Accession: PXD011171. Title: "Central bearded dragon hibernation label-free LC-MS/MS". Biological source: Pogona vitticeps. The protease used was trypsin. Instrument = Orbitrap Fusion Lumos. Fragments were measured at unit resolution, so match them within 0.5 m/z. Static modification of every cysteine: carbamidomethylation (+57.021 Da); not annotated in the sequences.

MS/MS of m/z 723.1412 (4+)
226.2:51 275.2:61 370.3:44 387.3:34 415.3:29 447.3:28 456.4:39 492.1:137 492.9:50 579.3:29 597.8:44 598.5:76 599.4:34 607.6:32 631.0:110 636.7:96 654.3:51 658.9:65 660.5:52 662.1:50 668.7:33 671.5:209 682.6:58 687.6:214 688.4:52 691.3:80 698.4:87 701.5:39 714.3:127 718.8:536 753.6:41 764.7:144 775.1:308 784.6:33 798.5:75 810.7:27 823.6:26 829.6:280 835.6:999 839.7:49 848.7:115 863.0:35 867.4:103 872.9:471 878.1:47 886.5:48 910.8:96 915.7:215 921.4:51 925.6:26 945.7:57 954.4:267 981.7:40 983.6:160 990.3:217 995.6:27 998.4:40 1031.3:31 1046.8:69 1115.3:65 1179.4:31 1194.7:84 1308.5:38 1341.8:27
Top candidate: SGNKPDAKIASSGKPEKPNPGPVATGEKK
Chance of being right: 99%
Mods: none
Formula: C124H209N37O42
Precursor mass error: +0.0 ppm
Explained intensity: 70%
Cleavages seen: 13 of 28
Neutral mass: 2888.536 Da
Assignments:
* 275.2 = y2
* 370.3 = b4-17
* 415.3 = y8^2
* 492.1 = b10^2 or y10^2
* 636.7 = b19^3 or y19^3
* 671.5 = b14^2
* 698.4 = y21^3
* 714.3 = b22-18^3 or y7-18
* 718.8 = precursor-18^4
* 764.7 = y23^3
* 775.1 = y15^2
* 784.6 = b16^2
* 798.5 = b8
* 829.6 = y8
* 835.6 = y25^3
* 848.7 = b17^2
* 867.4 = y17^2
* 872.9 = b27^3
* 886.5 = y9
* 910.8 = y18^2
* 954.4 = b19^2 or y19^2
* 983.6 = y10
* 990.3 = y20^2
* 1031.3 = b21^2
* 1046.8 = y21^2
* 1194.7 = y12
* 1341.8 = b14